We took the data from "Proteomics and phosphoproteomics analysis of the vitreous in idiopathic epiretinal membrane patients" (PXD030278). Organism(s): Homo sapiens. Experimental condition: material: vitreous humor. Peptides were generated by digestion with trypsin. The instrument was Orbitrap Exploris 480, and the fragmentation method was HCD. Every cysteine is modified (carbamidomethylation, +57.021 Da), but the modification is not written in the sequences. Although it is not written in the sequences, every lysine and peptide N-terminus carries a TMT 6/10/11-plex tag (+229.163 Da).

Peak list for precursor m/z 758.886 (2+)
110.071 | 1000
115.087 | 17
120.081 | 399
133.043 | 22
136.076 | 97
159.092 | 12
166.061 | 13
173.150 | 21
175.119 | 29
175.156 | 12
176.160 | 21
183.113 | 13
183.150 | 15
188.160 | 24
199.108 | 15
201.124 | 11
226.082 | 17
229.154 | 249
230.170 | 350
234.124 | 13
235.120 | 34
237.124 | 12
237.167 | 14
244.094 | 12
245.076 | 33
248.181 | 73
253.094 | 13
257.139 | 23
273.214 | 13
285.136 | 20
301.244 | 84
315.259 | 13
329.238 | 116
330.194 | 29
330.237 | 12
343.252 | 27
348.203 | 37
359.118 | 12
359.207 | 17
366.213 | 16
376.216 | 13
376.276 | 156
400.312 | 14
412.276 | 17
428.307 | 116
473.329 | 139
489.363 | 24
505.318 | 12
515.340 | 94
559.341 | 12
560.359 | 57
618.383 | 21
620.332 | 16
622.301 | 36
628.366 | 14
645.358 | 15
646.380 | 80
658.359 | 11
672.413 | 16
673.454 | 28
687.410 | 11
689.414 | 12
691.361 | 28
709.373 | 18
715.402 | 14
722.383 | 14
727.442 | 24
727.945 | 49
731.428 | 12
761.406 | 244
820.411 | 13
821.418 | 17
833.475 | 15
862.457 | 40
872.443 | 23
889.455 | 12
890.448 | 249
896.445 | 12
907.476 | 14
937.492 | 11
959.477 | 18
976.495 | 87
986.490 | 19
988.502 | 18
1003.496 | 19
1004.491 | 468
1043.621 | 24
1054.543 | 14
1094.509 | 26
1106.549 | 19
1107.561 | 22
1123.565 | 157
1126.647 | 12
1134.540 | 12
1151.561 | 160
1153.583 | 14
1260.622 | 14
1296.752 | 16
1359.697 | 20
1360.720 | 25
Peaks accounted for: 229.154 (y(2) +PL) | 366.213 (y(3) +H) | 329.238 (b(1) +V) | 428.307 (b(2) +V) | 515.340 (b(3) +S) | 646.380 (b(4) +M) | 761.406 (b(5) +D) | 890.448 (b(6) +E) | 1004.491 (b(7) +N) | 1151.561 (b(8) +F) | 348.203 (y(3)-H2O) | 628.366 (b(4)-H2O) | 872.443 (b(6)-H2O) | 1134.540 (b(8)-NH3) | 301.244 (a(1)) | 400.312 (a(2)) | 618.383 (a(4)) | 862.457 (a(6)) | 976.495 (a(7)) | 1123.565 (a(8)) | 226.082 (internal EN-H2O) | 235.120 (internal HP) | 244.094 (internal EN) | 245.076 (internal DE) | 257.139 (internal FH-CO) | 285.136 (internal FH) | 359.118 (internal DEN) | 110.071 (H immonium) | 120.081 (F immonium) | 230.170 (whole tag)
Matches:
* VVSMDENFHPL [very strong, 99%]
Modifications: only the fixed ones; Matched intensity: 72%; Bond coverage: 9 of 10; Neutral mass: 1515.757 Da